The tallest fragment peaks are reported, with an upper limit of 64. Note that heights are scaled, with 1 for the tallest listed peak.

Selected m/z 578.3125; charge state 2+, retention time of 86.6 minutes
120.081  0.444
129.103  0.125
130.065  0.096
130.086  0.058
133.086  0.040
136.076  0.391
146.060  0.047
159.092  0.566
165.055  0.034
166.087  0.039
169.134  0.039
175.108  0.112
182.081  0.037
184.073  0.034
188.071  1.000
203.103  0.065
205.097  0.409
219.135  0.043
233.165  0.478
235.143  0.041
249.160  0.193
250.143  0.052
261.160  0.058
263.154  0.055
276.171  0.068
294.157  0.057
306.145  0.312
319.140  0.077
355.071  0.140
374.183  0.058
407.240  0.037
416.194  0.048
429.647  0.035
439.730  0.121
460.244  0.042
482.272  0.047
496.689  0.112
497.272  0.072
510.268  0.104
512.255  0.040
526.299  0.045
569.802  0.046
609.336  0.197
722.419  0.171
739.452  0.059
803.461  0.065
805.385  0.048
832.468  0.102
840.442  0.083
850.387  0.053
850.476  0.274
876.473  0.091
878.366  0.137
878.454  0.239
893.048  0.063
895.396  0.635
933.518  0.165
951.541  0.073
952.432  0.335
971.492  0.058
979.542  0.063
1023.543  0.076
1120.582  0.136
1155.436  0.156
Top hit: TTIGHVLQTW (prob. 99%)
Modifications: none
Molecular formula: C53H82N14O15
Calculated monoisotopic mass: 1154.6084 Da
Intensity explained: 30%
Protein's organism: Homo sapiens
Neutral mass: 1154.610 Da
Order taken from the database: G4-H5
Marked peaks: 205.097 -> y1; 306.145 -> y2; 840.442 -> y7; 203.103 -> b2; 510.268 -> b5; 609.336 -> b6; 722.419 -> b7; 850.476 -> b8; 416.194 -> y3-18; 832.468 -> b8-18; 933.518 -> b9-18; 175.108 -> a2; 482.272 -> a5; 569.802 -> parent-17^2; 294.157 -> int GHV; 407.240 -> int IGHV; 159.092 -> imm(W)

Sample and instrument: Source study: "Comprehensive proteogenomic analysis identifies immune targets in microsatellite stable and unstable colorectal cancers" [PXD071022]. The material is from Homo sapiens. Sample details: material: primary tumor tissue (colon); clinical group: colorectal adenocarcinoma; extract: HLA class I peptides (W6/32 immunoprecipitation). Keep in mind that nobody digested this sample with a protease before measuring it. The experiment used Orbitrap Ascend as its mass spectrometer.